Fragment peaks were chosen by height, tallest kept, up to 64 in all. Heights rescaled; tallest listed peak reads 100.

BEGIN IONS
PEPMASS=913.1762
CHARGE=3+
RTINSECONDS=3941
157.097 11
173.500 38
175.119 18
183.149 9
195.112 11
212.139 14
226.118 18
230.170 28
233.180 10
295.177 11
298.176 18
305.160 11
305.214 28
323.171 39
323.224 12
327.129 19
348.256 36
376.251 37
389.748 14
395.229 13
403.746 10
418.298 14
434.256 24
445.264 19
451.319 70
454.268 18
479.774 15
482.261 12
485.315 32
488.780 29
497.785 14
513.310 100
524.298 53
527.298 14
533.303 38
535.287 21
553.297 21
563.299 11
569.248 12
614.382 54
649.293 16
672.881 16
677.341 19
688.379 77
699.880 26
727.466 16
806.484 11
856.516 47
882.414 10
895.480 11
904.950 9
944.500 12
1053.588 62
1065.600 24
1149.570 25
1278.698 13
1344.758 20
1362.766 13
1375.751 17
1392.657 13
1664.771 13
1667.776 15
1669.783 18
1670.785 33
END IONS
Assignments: [(195.112, "internal-PP"), (226.118, "internal-PQ"), (298.176, "internal-PVT"), (305.214, "tag ion"), (323.171, "internal-PPQ"), (327.129, "internal-PND"), (348.256, "a1"), (376.251, "b1"), (395.229, "internal-PPVT"), (403.746, "b5 2+"), (445.264, "b6-H2O 2+"), (451.319, "y1"), (454.268, "b6 2+"), (482.261, "internal-PPVTS"), (485.315, "a2"), (488.780, "b7-H2O 2+"), (497.785, "b7 2+"), (513.310, "b2"), (524.298, "b8-H2O 2+"), (527.298, "y6 2+"), (533.303, "b8 2+"), (553.297, "internal-PPVTSA"), (614.382, "y2"), (649.293, "internal-PPQPND"), (672.881, "b11-H2O 2+"), (688.379, "y9 2+"), (727.466, "y3"), (806.484, "b5"), (1053.588, "y6"), (1065.600, "b8"), (1278.698, "y8"), (1344.758, "b11-H2O"), (1362.766, "b11"), (1375.751, "y9")]
Likeliest peptide: [TMTpro]-AHPPVTSAPLSPPQPNDLYK[TMTpro]
Est. probability: 99%
Theoretical neutral mass: 2736.5096 Da
Share of listed intensity explained: 65%
Cleavages seen: 12 of 19
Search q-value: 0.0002
Protein match: Angiomotin (Amot, A0A0G2JX94)
Residues: 190-209
Organism: Rattus norvegicus
Residues whose order the peaks leave open: P3-V5, P9-S11, P13-Q14, P15-D17

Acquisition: The sample under study is from Rattus norvegicus. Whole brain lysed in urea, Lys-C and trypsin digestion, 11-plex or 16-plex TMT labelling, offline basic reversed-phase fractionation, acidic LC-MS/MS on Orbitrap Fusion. The protease used was trypsin. Which instrument and fragmentation? Orbitrap Fusion and HCD.